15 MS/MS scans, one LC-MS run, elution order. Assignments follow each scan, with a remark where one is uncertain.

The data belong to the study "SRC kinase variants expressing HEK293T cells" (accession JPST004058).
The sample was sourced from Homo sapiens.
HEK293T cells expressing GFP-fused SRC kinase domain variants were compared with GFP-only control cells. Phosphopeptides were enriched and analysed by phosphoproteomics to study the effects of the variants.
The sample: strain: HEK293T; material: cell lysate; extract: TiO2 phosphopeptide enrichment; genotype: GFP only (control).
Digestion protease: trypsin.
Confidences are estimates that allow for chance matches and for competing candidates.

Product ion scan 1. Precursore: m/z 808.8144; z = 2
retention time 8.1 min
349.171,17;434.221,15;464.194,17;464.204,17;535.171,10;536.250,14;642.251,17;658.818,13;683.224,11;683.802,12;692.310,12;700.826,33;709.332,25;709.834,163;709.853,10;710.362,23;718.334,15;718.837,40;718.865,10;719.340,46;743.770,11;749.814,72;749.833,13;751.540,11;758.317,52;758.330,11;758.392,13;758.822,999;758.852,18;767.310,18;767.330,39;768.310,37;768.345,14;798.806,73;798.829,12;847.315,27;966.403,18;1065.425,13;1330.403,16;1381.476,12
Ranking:
#1 C[+57.0215]SM[+15.9949]C[+57.0215]KY[+79.9663]ASVEASK, possible
#2 C[+57.0215]SM[+15.9949]C[+57.0215]KYAS[+79.9663]VEASK, unlikely
Same sequence; the site is what is uncertain.
Neutral mass: 1615.614 Da
Fragment assignments, taking the likeliest candidate: [(434.221, "y4"), (683.224, "b5")]

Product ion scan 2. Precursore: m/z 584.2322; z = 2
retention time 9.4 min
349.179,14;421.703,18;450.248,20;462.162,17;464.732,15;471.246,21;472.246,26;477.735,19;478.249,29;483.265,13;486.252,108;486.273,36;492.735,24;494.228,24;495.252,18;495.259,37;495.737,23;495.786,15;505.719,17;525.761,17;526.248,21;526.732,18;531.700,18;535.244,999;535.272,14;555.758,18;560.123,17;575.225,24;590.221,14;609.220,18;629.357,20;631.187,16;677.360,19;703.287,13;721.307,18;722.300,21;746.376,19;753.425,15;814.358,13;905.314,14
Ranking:
#1 S[+79.9663]RS[+79.9663]SQLSSR, likely
#2 S[+79.9663]RSS[+79.9663]QLSSR, unlikely
Same sequence; the site is what is uncertain.
Source protein: Inner centromere protein (INCENP, Q9NQS7); Species: Homo sapiens; Neutral mass: 1166.450 Da
Fragment assignments, taking the likeliest candidate: [(349.179, "y3"), (535.244, "precursor-98^2"), (560.123, "b4-18"), (575.225, "precursor-18^2"), (677.360, "y6"), (721.307, "b6-98"), (746.376, "y7-98")]

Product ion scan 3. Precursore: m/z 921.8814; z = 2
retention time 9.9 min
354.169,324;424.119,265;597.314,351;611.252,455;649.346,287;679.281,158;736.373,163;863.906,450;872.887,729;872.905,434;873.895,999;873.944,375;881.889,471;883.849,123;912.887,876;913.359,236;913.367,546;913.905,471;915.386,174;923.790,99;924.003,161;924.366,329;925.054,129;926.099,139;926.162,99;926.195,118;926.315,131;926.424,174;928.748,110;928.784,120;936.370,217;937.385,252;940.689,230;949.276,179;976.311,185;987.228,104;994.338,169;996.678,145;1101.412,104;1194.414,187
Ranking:
#1 HS[+79.9663]AGSGAEESNSSSTVQK, unlikely
#2 HSAGS[+79.9663]GAEESNSSSTVQK, unlikely
#3 HSAGSGAEESNS[+79.9663]SSTVQK, unlikely
#4 HSAGSGAEES[+79.9663]NSSSTVQK, unlikely
Same sequence; the site is what is uncertain.
Neutral mass: 1841.748 Da
Fragment assignments, taking the likeliest candidate: [(649.346, "y6"), (679.281, "b8-98"), (736.373, "y7"), (872.887, "precursor-98^2"), (912.887, "precursor-18^2"), (913.367, "precursor-17^2"), (1194.414, "b12")]

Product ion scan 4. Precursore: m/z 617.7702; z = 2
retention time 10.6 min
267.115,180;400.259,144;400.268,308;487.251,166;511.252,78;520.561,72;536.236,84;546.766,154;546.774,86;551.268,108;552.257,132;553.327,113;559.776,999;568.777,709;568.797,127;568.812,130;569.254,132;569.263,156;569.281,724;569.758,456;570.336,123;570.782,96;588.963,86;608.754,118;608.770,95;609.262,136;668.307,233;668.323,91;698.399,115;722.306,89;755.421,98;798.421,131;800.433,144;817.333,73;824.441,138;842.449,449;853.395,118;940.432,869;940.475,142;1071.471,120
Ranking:
#1 YMSGQTS[+79.9663]PRK, probable
Source protein: Rab5 GDP/GTP exchange factor (RABGEF1, Q9UJ41); Species: Homo sapiens; Neutral mass: 1233.526 Da
Fragment assignments: [(267.115, "a2"), (400.268, "y3"), (487.251, "y9-98^2"), (536.236, "y9^2"), (568.777, "precursor-98^2"), (570.336, "y5-98"), (608.770, "precursor-18^2"), (609.262, "precursor-17^2"), (668.307, "y5"), (698.399, "y6-98"), (755.421, "y7-98"), (842.449, "y8-98"), (853.395, "y7"), (940.432, "y8"), (1071.471, "y9")]

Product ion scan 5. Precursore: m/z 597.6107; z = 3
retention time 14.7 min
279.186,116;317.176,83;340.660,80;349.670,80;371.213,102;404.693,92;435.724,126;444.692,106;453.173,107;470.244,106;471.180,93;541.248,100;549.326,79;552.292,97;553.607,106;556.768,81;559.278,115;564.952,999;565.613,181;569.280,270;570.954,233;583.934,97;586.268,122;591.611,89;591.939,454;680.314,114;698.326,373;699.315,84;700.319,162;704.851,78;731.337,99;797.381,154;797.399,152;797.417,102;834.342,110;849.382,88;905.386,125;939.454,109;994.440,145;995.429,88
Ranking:
#1 RPASVS[+79.9663]SSAAVEHEQR, unlikely
#2 RPAS[+79.9663]VSSSAAVEHEQR, unlikely
#3 RPASVSS[+79.9663]SAAVEHEQR, unlikely
#4 RPASVSSS[+79.9663]AAVEHEQR, unlikely
Same sequence; the site is what is uncertain.
Source protein: Interferon regulatory factor 2-binding protein 2 (IRF2BP2, Q7Z5L9); Species: Homo sapiens; Neutral mass: 1789.810 Da
Fragment assignments, taking the likeliest candidate: [(340.660, "y5-18^2"), (349.670, "y5^2"), (470.244, "y8^2"), (564.952, "precursor-98^3"), (569.280, "y4"), (591.611, "precursor-18^3"), (591.939, "precursor-17^3"), (680.314, "b13^2"), (698.326, "y5"), (797.381, "y6"), (834.342, "b8-18"), (905.386, "b9-18"), (939.454, "y8"), (994.440, "b10")]

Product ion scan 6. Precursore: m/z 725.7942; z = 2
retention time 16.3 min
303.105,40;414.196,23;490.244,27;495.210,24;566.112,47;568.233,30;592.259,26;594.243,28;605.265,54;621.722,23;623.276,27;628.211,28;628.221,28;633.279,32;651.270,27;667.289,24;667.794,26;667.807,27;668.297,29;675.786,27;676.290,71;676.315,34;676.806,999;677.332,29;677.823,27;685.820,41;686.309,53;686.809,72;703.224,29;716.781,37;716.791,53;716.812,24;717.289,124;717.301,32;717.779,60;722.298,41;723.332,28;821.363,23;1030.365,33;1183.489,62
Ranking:
#1 RTYS[+79.9663]DEANQMR, probable
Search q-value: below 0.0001; Source protein: Rab11 family-interacting protein 5 (RAB11FIP5, Q9BXF6); Species: Homo sapiens; Neutral mass: 1449.574 Da
Fragment assignments: [(490.244, "b4-98"), (605.265, "b5-98"), (676.806, "precursor-98^2"), (716.791, "precursor-18^2"), (717.289, "precursor-17^2"), (1030.365, "y8")]

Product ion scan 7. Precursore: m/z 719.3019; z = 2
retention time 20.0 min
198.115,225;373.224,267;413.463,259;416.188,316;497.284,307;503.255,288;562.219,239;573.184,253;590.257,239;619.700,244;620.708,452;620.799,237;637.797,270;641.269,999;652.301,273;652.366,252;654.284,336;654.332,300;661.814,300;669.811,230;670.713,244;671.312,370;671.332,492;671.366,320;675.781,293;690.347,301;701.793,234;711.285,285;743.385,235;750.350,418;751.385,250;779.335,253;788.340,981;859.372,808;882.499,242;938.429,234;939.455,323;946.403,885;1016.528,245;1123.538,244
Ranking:
#1 SESSTSAFST[+79.9663]PTR, likely
#2 SESSTSAFS[+79.9663]TPTR, unlikely
Same sequence; the site is what is uncertain.
Source protein: PH-interacting protein (PHIP, Q8WWQ0); Species: Homo sapiens; Neutral mass: 1436.589 Da
Fragment assignments, taking the likeliest candidate: [(373.224, "y3"), (641.269, "y5"), (675.781, "y12^2"), (690.347, "y6-98"), (779.335, "b8-18"), (788.340, "y6"), (859.372, "y7"), (946.403, "y8"), (1123.538, "y11-98")]

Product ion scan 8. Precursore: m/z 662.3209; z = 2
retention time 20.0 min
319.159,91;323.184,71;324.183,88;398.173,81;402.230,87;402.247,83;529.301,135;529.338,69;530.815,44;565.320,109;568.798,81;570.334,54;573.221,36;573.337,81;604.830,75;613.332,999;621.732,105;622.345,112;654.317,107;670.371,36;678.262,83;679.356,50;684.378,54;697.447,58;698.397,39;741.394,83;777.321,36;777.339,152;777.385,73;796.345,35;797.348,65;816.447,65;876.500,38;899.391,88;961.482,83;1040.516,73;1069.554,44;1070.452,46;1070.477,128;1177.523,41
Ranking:
#1 RPS[+79.9663]STSVPLGDK, likely
#2 RPSS[+79.9663]TSVPLGDK, unlikely
Same sequence; the site is what is uncertain.
Source protein: Nuclear distribution protein nudE homolog 1 (NDE1, Q9NXR1); Species: Homo sapiens; Neutral mass: 1322.627 Da
Fragment assignments, taking the likeliest candidate: [(319.159, "y3"), (323.184, "b3-98"), (398.173, "b7^2"), (529.301, "y5"), (613.332, "precursor-98^2"), (678.262, "b6-18"), (777.321, "b7-18"), (816.447, "y8"), (1069.554, "y11-98"), (1070.477, "y10"), (1177.523, "b11")]

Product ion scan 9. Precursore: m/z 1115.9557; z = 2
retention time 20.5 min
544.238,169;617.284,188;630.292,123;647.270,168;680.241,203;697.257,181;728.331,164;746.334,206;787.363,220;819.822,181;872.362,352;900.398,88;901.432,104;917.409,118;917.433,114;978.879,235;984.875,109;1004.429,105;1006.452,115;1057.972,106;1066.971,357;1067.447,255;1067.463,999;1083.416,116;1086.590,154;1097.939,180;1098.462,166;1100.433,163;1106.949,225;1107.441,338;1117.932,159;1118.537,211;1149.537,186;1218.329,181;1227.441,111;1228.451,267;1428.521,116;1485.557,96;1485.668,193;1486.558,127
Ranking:
#1 EVMESAVGNSSGSGQNEES[+79.9663]PR, likely
#2 EVMESAVGNSSGS[+79.9663]GQNEESPR, unlikely
Same sequence; the site is what is uncertain.
Source protein: F-box only protein 28 (FBXO28, Q9NVF7); Species: Homo sapiens; Neutral mass: 2229.897 Da
Fragment assignments, taking the likeliest candidate: [(647.270, "b6"), (680.241, "y5-17"), (697.257, "y5"), (728.331, "b7-18"), (746.334, "b7"), (819.822, "y16-17^2"), (917.409, "b9"), (1004.429, "b10"), (1066.971, "precursor-98^2"), (1083.416, "y9"), (1106.949, "precursor-18^2"), (1107.441, "precursor-17^2"), (1227.441, "y11"), (1428.521, "y13"), (1485.557, "y14"), (1486.558, "y14 iso1")]

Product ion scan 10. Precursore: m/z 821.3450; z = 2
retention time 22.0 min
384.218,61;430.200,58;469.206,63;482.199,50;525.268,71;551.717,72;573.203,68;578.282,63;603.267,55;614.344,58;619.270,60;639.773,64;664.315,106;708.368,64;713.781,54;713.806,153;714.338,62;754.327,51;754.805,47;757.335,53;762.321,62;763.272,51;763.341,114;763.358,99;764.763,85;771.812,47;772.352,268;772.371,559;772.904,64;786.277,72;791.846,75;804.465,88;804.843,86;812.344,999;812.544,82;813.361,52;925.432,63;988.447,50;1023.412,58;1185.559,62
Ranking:
#1 ESPGDLTRS[+79.9663]PEMDK, possible
Neutral mass: 1640.675 Da
Fragment assignments: [(619.270, "y5"), (664.315, "y12-98^2"), (772.352, "precursor-98^2"), (786.277, "y6"), (812.344, "precursor-18^2"), (925.432, "b9-98"), (1023.412, "b9")]

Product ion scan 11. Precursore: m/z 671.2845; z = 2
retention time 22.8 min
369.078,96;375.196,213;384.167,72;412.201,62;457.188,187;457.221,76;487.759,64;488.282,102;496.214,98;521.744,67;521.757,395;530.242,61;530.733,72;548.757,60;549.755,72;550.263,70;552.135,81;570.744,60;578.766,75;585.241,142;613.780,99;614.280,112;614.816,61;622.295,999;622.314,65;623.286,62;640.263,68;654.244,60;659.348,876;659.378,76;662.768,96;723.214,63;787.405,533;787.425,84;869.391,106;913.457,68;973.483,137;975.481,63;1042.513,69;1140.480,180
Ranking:
#1 SNS[+79.9663]WQGNLGGNK, confident
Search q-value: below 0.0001; Source protein: Disintegrin and metalloproteinase domain-containing protein 22 (ADAM22, Q9P0K1); Species: Homo sapiens; Neutral mass: 1340.554 Da
Fragment assignments: [(369.078, "b3"), (375.196, "y4"), (488.282, "y5"), (521.757, "y10-98^2"), (570.744, "y10^2"), (585.241, "b5-98"), (622.295, "precursor-98^2"), (659.348, "y7"), (662.768, "precursor-17^2"), (723.214, "b6-17"), (787.405, "y8"), (869.391, "b8-98"), (973.483, "y9"), (1042.513, "y10-98"), (1140.480, "y10")]

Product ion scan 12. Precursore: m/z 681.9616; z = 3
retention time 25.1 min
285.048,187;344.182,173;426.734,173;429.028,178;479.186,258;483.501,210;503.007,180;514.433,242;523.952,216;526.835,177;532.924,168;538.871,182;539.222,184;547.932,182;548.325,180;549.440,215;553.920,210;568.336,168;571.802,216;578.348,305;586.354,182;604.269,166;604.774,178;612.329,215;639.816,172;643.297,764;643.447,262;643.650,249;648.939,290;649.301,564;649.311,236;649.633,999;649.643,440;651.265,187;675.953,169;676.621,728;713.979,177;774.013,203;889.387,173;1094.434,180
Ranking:
#1 EHGQESLSDELQET[+79.9663]HPK, unlikely
#2 EHGQESLS[+79.9663]DELQETHPK, unlikely
Same sequence; the site is what is uncertain.
Neutral mass: 2042.863 Da
Fragment assignments, taking the likeliest candidate: [(604.269, "b11-18^2"), (604.774, "b11-18^2 iso1"), (639.816, "y11-98^2"), (649.301, "precursor-98^3"), (649.633, "precursor-98^3 iso1"), (675.953, "precursor-18^3"), (889.387, "y15^2"), (1094.434, "b10-18")]

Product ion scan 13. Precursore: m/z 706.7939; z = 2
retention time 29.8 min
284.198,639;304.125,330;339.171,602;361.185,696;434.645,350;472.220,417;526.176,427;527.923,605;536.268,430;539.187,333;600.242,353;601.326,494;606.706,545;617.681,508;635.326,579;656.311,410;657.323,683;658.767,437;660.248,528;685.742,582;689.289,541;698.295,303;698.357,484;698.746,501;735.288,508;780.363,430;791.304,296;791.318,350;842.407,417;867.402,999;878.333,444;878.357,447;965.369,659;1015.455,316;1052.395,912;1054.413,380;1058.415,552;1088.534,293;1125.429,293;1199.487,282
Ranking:
#1 NVFSSSGTS[+79.9663]FSGR, possible
#2 NVFSSSGTSFS[+79.9663]GR, possible
#3 NVFSSSGT[+79.9663]SFSGR, unlikely
Same sequence; the site is what is uncertain.
Source protein: Nuclear pore complex protein Nup153 (NUP153, P49790); Species: Homo sapiens; Neutral mass: 1411.573 Da
Fragment assignments, taking the likeliest candidate: [(361.185, "b3"), (600.242, "y11^2"), (698.295, "precursor-17^2"), (780.363, "b8"), (791.304, "y7"), (867.402, "y9-98"), (878.333, "y8"), (965.369, "y9"), (1052.395, "y10"), (1199.487, "y11")]

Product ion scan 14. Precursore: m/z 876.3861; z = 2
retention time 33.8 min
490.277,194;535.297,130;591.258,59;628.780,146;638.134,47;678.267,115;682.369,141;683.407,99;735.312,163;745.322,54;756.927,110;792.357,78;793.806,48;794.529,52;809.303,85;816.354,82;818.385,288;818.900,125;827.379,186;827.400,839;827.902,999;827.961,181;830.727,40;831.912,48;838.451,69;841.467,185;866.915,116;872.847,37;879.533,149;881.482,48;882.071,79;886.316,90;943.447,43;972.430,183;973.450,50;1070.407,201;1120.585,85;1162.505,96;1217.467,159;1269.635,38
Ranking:
#1 GNLLHFPSS[+79.9663]QGEEEK, likely
#2 GNLLHFPS[+79.9663]SQGEEEK, unlikely
Same sequence; the site is what is uncertain.
Source protein: TP53-binding protein 1 (TP53BP1, Q12888); Species: Homo sapiens; Neutral mass: 1750.758 Da
Fragment assignments, taking the likeliest candidate: [(535.297, "b5"), (591.258, "y5"), (628.780, "y11-98^2"), (682.369, "b6"), (827.400, "precursor-98^2"), (827.902, "precursor-98^2 iso1"), (886.316, "y7"), (972.430, "y9-98"), (1070.407, "y9"), (1217.467, "y10")]

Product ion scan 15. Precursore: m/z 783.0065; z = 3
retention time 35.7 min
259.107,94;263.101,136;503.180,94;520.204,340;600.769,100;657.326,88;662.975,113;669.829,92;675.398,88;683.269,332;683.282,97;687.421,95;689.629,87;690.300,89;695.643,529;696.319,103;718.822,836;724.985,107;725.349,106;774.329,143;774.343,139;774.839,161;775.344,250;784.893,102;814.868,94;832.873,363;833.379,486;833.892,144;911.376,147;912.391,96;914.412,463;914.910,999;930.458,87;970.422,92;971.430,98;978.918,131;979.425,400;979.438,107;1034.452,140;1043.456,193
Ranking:
#1 DFQEYVEPGEDFPAS[+79.9663]PQRR, probable
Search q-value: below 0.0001; Source protein: Cytoplasmic dynein 1 light intermediate chain 1 (DYNC1LI1, Q9Y6G9); Species: Homo sapiens; Neutral mass: 2345.998 Da
Fragment assignments: [(263.101, "b2"), (503.180, "b4-17"), (520.204, "b4"), (669.829, "y12-98^2"), (683.269, "b5"), (695.643, "y17^3"), (718.822, "y12^2"), (774.329, "y13-18^2"), (774.839, "y13-17^2"), (775.344, "y13-17^2 iso1"), (832.873, "y14^2"), (833.379, "y14^2 iso1"), (911.376, "b7"), (914.412, "y15^2"), (914.910, "y15^2 iso1"), (970.422, "y16-17^2"), (978.918, "y16^2"), (1034.452, "y17-17^2")]